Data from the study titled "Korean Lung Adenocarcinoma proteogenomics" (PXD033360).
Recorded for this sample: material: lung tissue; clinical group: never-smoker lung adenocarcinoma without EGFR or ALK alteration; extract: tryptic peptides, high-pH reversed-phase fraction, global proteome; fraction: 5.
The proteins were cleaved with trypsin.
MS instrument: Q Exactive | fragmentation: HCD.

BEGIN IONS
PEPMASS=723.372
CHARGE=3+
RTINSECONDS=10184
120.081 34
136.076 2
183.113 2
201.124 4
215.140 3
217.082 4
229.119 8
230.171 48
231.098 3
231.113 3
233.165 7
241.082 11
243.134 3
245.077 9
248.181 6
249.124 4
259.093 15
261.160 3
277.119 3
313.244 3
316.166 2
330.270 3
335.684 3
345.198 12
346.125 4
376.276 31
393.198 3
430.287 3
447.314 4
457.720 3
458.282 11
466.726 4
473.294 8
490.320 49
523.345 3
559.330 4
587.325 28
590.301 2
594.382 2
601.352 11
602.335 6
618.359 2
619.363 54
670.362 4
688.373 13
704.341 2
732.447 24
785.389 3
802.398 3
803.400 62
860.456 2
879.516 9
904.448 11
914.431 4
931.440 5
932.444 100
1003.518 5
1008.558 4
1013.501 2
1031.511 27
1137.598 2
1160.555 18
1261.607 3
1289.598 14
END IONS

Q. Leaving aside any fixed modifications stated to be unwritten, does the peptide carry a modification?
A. Yes; a TMT 6/10/11-plex tag on the N-terminus and a TMT 6/10/11-plex tag on K14.

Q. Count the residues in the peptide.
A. The peptide is 14 residues long.

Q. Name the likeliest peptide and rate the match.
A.
* [TMT6plex]-DLETDEVEEFLENK[TMT6plex], very high, 99%

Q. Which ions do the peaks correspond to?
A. 120.081: imm F | 201.124: internal-EV-CO | 215.140: internal-LE-CO | 217.082: internal-TD | 229.119: internal-EV | 230.171: whole tag | 231.098: internal-ET | 233.165: internal-FL-CO | 241.082: internal-EE-H2O | 243.134: internal-LE | 245.077: internal-DE | 249.124: internal-EF-CO | 259.093: internal-EE | 261.160: internal-FL | 277.119: internal-EF | 345.198: b_1 | 346.125: internal-ETD | 376.276: y_1 | 430.287: a_2 | 458.282: b_2 | 473.294: y_2-NH3 | 490.320: y_2 | 559.330: a_3 | 587.325: b_3 | 601.352: y_3-H2O | 602.335: y_3-NH3 | 619.363: y_3 | 670.362: b_4-H2O | 688.373: b_4 | 732.447: y_4 | 785.389: b_5-H2O | 803.400: b_5 | 879.516: y_5 | 904.448: a_6 | 914.431: b_6-H2O | 932.444: b_6 | 1003.518: a_7 | 1008.558: y_6 | 1013.501: b_7-H2O | 1031.511: b_7 | 1137.598: y_7 | 1160.555: b_8 | 1261.607: a_9 | 1289.598: b_9